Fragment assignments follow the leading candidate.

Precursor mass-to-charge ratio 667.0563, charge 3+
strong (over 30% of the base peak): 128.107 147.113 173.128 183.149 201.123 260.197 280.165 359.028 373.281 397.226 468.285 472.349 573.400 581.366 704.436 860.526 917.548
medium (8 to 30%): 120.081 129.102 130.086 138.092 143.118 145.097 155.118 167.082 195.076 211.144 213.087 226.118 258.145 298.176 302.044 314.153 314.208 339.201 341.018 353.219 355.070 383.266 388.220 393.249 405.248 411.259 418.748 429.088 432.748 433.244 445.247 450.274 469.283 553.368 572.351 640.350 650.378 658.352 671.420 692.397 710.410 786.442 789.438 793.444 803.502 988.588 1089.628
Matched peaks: y(6) (704.44) | a(2) (173.13) | y(9) (917.55) | b(2) (201.12) | PLSLGI internal (581.37) | y(1) (147.11) | y(5) (573.40) | y(8) (860.53) | PL-CO internal (183.15) | y(3) (373.28) | y(2) (260.20) | b(3)-H2O (280.17) | y(4) (472.35) | b(3) (298.18) | y(10) (988.59) | y(1)-H2O (129.10) | PL internal (211.14) | y(1)-NH3 (130.09) | y(16)-NH3 2+ (786.44) | y(9)-H2O 2+ (450.27) | y(11) (1089.63) | y(7) (803.50) | MTVL internal (445.25) | b(4)-H2O (393.25) | b(4) (411.26) | LSL internal (314.21) | a(4) (383.27) | SLG internal (258.15)
Assignment: VTPLSLGIETAGGVMTVLIK - 99%
Modifications: none; Calculated mass: 1998.1435 Da; Intensity explained: 59%; Bond coverage: 14 of 19; Observed mass: 1998.147 Da

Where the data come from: The sample is from Homo sapiens. The spectra were recorded with HCD fragmentation.